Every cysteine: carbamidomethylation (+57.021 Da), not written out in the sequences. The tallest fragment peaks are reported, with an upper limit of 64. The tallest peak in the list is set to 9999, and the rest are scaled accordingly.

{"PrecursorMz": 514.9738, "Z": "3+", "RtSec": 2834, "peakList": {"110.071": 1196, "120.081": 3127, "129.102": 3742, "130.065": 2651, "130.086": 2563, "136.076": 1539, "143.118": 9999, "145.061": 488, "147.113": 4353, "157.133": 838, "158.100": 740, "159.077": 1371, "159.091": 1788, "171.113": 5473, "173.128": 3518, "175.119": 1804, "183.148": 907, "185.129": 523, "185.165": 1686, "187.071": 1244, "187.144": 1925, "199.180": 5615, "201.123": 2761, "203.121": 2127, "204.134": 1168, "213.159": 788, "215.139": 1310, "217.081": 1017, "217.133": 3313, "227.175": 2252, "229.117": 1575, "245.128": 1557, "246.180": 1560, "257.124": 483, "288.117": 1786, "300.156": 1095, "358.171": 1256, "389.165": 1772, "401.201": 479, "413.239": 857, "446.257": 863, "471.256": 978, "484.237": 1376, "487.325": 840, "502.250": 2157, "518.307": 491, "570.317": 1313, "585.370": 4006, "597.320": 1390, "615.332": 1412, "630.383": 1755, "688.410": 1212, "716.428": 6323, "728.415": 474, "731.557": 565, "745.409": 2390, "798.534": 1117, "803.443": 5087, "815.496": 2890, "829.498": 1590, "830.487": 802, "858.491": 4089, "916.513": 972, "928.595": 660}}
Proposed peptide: ITSEALLVTQQLVK
Probability correct: 0.99
Monoisotopic mass: 1541.9029 Da
Precursor mass error: -2.1 ppm
Backbone bonds with an ion: 8 of 13
Organism: Homo sapiens
Order not fixed by the main ion series: I1-T2, S3-A5, T9-Q10, Q11-L12
What each peak is:
129.102 → y1-H2O+
130.086 → y1-NH3+
147.113 → y1+
187.144 → a2+
215.139 → b2+
246.180 → y2+
288.117 → int(SEA)
358.171 → int(TQQ)
389.165 → int(TSEA)
401.201 → int(SEAL)
471.256 → int(TQQL)
484.237 → b5-H2O+
487.325 → y4+
502.250 → b5+
597.320 → b6-H2O+
615.332 → b6+
716.428 → y6+
728.415 → b7+
815.496 → y7+

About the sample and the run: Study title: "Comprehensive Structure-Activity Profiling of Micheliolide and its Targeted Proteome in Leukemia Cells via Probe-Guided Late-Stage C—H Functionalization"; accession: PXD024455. Material from Homo sapiens was analysed. Sample details: strain: M9-ENL1; material: cell lysate; extract: neutravidin pull-down with biotinylated micheliolide probe. Proteins were digested with trypsin. Fragmentation: HCD; instrument: Q Exactive Plus.